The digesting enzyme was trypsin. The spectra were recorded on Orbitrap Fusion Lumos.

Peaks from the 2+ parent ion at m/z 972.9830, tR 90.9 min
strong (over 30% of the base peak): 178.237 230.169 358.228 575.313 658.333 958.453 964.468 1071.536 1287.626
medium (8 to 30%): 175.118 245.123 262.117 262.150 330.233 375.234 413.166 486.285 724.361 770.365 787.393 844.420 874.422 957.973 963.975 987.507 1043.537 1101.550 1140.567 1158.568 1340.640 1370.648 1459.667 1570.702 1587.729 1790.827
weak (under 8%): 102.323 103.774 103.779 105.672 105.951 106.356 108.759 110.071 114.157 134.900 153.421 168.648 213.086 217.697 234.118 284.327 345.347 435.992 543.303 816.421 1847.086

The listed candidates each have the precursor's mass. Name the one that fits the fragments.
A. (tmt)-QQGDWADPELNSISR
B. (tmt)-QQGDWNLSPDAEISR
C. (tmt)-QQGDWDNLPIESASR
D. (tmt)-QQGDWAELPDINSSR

Candidate B, (tmt)-QQGDWNLSPDAEISR.

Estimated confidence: 0.99
Explained peaks:
* 175.118 = y1+
* 213.086 = int. PD
* 230.169 = tag ion
* 245.123 = y2-NH3+
* 262.150 = y2+
* 330.233 = a1+
* 358.228 = b1+
* 375.234 = y3+
* 413.166 = int. PDAE
* 486.285 = b2+
* 543.303 = b3+
* 575.313 = y5+
* 658.333 = b4+
* 770.365 = y7-NH3+
* 787.393 = y7+
* 874.422 = y8+
* 958.453 = b6+
* 963.975 = p-H2O++
* 964.468 = p-NH3++
* 987.507 = y9+
* 1043.537 = a7+
* 1071.536 = b7+
* 1101.550 = y10+
* 1140.567 = b8-H2O+
* 1158.568 = b8+
* 1287.626 = y11+
* 1370.648 = b10+
* 1459.667 = y13+
* 1587.729 = y14+